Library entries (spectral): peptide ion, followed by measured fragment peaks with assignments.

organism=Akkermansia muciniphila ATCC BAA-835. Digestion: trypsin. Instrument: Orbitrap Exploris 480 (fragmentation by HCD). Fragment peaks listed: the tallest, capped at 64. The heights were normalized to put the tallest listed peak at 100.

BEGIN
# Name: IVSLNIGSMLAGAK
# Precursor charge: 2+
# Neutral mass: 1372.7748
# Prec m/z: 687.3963
120.081 , 2
129.075 , 2
129.102 , 12 (y1-H2O+)
130.086 , 3 (y1-NH3+)
143.118 , 5 (int. IG-CO)
147.112 , 5 (y1+)
171.113 , 3 (int. IG)
173.128 , 12
183.112 , 2
185.165 , 71 (a2+)
187.108 , 6 (int. VS)
200.140 , 7 (y2-H2O+)
201.123 , 7 (y2-NH3+)
213.160 , 39 (b2+)
215.122 , 5
228.134 , 8 (int. LN)
275.171 , 10 (y3+)
282.181 , 20 (b3-H2O+)
300.192 , 23 (b3+)
315.167 , 14 (int. SLN)
341.218 , 2 (int. LNI)
346.210 , 14 (y4+)
367.271 , 4
385.280 , 3
395.267 , 6 (b4-H2O+)
400.255 , 2
410.240 , 2
414.234 , 5 (int. VSLN)
428.253 , 7 (int. SLNI)
459.292 , 9 (y5+)
460.222 , 2
480.281 , 3
482.300 , 4
510.291 , 6 (b5-NH3+)
527.319 , 8 (b5+)
541.335 , 2
572.309 , 4 (y12-H2O++)
588.287 , 2
590.331 , 8 (y6+)
622.342 , 2 (y13-NH3++)
640.400 , 3 (b6+)
677.364 , 13 (y7+)
678.378 , 4
715.418 , 2
716.386 , 2
734.386 , 100 (y8+)
744.370 , 3
794.417 , 2
799.406 , 3
847.470 , 34 (y9+)
857.462 , 3
870.451 , 2
927.463 , 2
929.485 , 4
943.500 , 2 (y10-H2O+)
944.493 , 7 (y10-NH3+)
959.551 , 4
961.514 , 57 (y10+)
972.488 , 2
1074.598 , 16 (y11+)
1143.617 , 3 (y12-H2O+)
1144.607 , 7 (y12-NH3+)
1161.629 , 81 (y12+)
1260.700 , 6 (y13+)
END
P(correct): 99%